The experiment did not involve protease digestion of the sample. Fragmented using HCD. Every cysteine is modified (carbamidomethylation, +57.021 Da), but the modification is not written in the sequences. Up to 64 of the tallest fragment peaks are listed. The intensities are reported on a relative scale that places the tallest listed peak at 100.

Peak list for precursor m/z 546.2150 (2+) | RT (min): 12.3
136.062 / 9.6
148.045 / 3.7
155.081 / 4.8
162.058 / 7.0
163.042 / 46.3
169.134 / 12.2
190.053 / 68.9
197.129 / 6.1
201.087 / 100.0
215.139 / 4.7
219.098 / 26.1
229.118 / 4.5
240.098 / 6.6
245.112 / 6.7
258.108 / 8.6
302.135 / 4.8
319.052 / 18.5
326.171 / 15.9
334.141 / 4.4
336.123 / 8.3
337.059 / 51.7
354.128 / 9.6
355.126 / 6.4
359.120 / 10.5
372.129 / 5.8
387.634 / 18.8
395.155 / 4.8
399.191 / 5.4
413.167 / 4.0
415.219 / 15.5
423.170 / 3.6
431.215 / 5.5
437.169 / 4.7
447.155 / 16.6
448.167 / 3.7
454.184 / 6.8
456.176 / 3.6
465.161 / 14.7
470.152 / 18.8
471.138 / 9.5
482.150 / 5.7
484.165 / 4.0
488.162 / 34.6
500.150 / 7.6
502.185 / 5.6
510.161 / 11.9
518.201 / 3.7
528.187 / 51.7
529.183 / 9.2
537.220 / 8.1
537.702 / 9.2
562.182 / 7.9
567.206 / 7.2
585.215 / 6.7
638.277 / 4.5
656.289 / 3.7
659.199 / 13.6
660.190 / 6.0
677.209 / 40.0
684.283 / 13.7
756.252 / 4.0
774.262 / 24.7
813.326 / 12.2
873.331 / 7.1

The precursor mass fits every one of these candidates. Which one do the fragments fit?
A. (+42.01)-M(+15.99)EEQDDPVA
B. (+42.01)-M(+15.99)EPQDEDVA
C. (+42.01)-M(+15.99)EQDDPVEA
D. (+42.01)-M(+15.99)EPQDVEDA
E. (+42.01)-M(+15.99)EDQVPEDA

Choice C ((+42.01)-M(+15.99)EQDDPVEA). Series b and y, matched ions: 1 for A, 1 for B, 8 for C, 1 for D and 2 for E.

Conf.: 99%
What each peak is: [(162.058, "a1"), (190.053, "b1"), (201.087, "y2-H2O"), (219.098, "y2"), (326.171, "int PVE"), (359.120, "int QDD"), (415.219, "y4"), (447.155, "b3"), (456.176, "int QDDP"), (488.162, "int EQDD"), (537.702, "prec-NH3^2+"), (562.182, "b4"), (659.199, "b5-H2O"), (677.209, "b5"), (756.252, "b6-H2O"), (774.262, "b6"), (873.331, "b7")]